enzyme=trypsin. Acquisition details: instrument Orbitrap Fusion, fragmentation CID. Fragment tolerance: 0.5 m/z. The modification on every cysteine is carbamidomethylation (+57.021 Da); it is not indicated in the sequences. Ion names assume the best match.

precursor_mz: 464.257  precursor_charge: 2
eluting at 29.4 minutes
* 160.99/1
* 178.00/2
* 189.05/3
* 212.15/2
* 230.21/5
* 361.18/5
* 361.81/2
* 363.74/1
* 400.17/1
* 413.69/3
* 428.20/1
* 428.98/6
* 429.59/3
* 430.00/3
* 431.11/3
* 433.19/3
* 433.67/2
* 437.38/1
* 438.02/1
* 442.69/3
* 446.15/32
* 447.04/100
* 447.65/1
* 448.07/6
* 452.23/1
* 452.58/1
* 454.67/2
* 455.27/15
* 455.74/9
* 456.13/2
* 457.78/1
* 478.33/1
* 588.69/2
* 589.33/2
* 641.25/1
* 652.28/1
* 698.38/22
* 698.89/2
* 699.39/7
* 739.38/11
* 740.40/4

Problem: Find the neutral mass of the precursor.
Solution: 926.499 Da, obtained as 2 × (m/z − 1.00728).

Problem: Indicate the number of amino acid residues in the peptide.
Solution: 8 residues.

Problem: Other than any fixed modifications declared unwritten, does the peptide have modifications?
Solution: No, there is none to report.

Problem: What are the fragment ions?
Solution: y6 698.38, y7^2 413.69, b2 230.21, b4-17 433.19, p-18^2 455.27

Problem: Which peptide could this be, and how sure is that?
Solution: TKGYGFVR
Conf.: very strong